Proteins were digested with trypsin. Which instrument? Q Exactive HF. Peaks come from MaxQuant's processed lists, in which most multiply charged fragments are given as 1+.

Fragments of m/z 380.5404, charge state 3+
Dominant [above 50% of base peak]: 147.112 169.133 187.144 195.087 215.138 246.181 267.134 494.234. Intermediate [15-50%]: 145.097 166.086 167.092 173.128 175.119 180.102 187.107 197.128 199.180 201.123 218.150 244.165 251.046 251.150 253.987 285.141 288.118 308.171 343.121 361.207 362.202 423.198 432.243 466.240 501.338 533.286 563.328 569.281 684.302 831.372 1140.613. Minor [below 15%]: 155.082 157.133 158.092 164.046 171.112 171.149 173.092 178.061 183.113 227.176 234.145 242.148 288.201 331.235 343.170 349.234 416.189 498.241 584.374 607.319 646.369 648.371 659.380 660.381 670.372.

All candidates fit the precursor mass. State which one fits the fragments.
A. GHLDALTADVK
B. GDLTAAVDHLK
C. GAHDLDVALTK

GHLDALTADVK, option A. b and y ions matched in the spectrum: 11 for A, 1 for B and 3 for C.

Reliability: confident, 99%
Annotation:
147.112 → y1
246.181 → y2
361.207 → y3
432.243 → y4
533.286 → y5
646.369 → y6
195.087 → b2
308.171 → b3
423.198 → b4
494.234 → b5
607.319 → b6
167.092 → a2
466.240 → a5
288.118 → int TAD